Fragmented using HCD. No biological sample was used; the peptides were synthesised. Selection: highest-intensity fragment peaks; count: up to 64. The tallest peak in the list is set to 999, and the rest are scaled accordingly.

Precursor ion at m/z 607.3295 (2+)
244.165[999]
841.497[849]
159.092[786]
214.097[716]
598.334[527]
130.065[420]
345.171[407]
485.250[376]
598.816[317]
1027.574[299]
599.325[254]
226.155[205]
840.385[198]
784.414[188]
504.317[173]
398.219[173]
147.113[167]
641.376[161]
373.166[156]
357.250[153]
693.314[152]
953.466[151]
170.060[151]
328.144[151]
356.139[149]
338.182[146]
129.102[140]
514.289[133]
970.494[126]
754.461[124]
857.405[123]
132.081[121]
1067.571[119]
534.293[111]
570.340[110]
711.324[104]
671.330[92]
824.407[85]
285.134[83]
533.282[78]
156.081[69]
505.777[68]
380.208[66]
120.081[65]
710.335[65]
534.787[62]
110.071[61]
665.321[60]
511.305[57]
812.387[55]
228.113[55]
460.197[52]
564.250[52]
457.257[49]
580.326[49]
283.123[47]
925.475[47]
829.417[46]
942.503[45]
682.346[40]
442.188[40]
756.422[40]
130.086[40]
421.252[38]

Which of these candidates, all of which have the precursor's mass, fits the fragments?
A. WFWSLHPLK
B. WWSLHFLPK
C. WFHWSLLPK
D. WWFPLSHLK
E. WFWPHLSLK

B, i.e. WWSLHFLPK. Matched b and y ions per candidate: 5 for A, 15 for B, 7 for C, 6 for D and 3 for E.

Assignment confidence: almost certain, 99%
Matched peaks:
244.165	y2
841.497	y7
159.092	immonium W
345.171	a2
485.250	internal SLHF
598.816	parent-NH3²⁺
1027.574	y8
226.155	y2-H2O
504.317	y4
398.219	internal LHF
147.113	y1
641.376	y5
373.166	b2
357.250	y3
338.182	internal SLH
129.102	y1-H2O
514.289	y8²⁺
970.494	b7
754.461	y6
857.405	b6
285.134	internal HF
505.777	y8-NH3²⁺
120.081	immonium F
710.335	b5
110.071	immonium H
511.305	internal LHFL
460.197	b3
829.417	a6
942.503	a7
682.346	a5
442.188	b3-H2O
130.086	y1-NH3
421.252	y7²⁺